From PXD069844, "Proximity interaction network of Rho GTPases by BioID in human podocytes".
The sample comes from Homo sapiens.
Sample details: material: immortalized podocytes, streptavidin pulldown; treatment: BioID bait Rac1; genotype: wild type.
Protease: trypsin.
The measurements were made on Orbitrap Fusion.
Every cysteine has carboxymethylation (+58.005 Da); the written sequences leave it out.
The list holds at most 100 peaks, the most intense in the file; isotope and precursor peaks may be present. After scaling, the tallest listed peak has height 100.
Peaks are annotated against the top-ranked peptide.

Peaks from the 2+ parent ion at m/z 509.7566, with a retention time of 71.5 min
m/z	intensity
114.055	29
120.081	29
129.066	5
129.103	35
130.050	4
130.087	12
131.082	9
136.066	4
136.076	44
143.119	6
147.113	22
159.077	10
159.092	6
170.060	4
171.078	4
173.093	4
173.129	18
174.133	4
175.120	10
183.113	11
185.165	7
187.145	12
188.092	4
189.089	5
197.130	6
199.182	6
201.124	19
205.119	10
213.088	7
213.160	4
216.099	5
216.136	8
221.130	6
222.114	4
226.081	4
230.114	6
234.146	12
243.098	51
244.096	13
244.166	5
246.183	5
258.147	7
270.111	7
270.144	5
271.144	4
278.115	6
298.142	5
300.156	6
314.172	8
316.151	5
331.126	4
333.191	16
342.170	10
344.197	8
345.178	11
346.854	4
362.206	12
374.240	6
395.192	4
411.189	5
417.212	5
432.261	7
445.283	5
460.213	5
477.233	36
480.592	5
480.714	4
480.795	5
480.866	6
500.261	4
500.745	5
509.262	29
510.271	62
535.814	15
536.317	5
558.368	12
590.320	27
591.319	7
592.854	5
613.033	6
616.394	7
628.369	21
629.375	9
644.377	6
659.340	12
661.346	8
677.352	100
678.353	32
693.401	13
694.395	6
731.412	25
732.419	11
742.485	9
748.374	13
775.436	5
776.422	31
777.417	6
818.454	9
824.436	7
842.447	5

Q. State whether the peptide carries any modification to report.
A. Yes, the peptide bears acetylation on the N-terminus.

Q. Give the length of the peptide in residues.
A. 9 residues in total.

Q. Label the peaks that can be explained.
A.
147.113: y1
234.146: y2
362.206: y3
477.233: y4
590.320: y5
677.352: y6
776.422: y7
114.055: b1
243.098: b2
342.170: b3
129.103: y1-H2O
130.087: y1-NH3
216.136: y2-H2O
344.197: y3-H2O
345.178: y3-NH3
460.213: y4-NH3
230.114: y4-H2O 2+
659.340: y6-H2O
411.189: b4-H2O
314.172: a3
500.745: p-H2O 2+
298.142: internal-EVS-H2O
316.151: internal-EVS
331.126: internal-DQS
591.319: y5 isotope
678.353: y6 isotope

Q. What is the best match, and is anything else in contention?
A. (+42.01)-AEVSIDQSK
Certainty: 99%

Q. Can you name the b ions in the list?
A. b1, b2 and b3.

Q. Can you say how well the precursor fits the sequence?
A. m/z (calc) = 509.7562; error = +0.8 ppm.

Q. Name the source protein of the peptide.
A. Coiled-coil domain-containing protein 50 (CCDC50, Q8IVM0), residues 2 to 10.

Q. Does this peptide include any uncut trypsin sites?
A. None were missed.